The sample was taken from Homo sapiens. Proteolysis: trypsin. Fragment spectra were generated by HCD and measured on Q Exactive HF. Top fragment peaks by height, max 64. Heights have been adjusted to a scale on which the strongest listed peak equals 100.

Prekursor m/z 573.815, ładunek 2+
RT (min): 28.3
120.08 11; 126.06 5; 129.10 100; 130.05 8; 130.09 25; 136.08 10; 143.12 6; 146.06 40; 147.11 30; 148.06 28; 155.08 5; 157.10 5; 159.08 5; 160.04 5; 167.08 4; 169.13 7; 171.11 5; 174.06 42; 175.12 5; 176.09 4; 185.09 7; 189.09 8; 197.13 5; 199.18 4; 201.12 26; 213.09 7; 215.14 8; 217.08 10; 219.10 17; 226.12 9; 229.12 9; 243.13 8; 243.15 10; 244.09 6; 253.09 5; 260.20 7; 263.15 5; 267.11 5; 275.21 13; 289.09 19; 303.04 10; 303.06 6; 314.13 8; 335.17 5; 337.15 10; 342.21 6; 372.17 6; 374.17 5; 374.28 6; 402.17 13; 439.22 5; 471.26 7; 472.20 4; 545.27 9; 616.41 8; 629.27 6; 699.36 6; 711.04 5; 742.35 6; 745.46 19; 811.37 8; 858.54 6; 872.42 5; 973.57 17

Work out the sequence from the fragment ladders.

The precursor ion (m/z 573.815, charge 2+) has a neutral mass of 1145.615 Da.

From the C-terminus, the y series, with water plus one proton (19.018) as its origin:
y1 147.11: +128.09 = K
y2 275.21: +128.10 = K
y3 374.28: +99.07 = V
y5 616.41: +242.13 = possibly E + L/I, or K + N (order not shown)
y6 745.46: +129.05 = E
y7 858.54: +113.08 = L/I
y8 973.57: +115.03 = D
From the end of the y ladder to the whole peptide (MH+): 173.05 = M with the terminal +42.01

b series, read from the N-terminus, starting from a proton (1.007):
b1 174.06: +173.05 = M with the terminal +42.01
b2 289.09: +115.03 = D
b3 402.17: +113.08 = L/I
b 872.42: +470.25 = a stretch that the mass alone does not identify
MH+ minus water minus the last b ion: 256.19 = a mass that would fit K + K

What the steps support is (+42.01)-MDLE[242.13]VKK; they leave the rest open. L stands for leucine or isoleucine, which have the same mass.

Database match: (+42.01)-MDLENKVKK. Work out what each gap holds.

242.13 = NK (calculated 242.138)
Total: 1145.611 Da calculated, 1145.615 Da from the precursor.

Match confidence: 99%
Peak assignments: 129.10 y1-H2O+, 130.09 y1-NH3+, 146.06 a1+, 147.11 y1+, 174.06 b1+, 275.21 y2+, 289.09 b2+, 342.21 internal NKV, 374.17 a3+, 374.28 y3+, 402.17 b3+, 471.26 internal ENKV, 472.20 internal DLEN, 616.41 y5+, 745.46 y6+, 858.54 y7+, 872.42 b7+, 973.57 y8+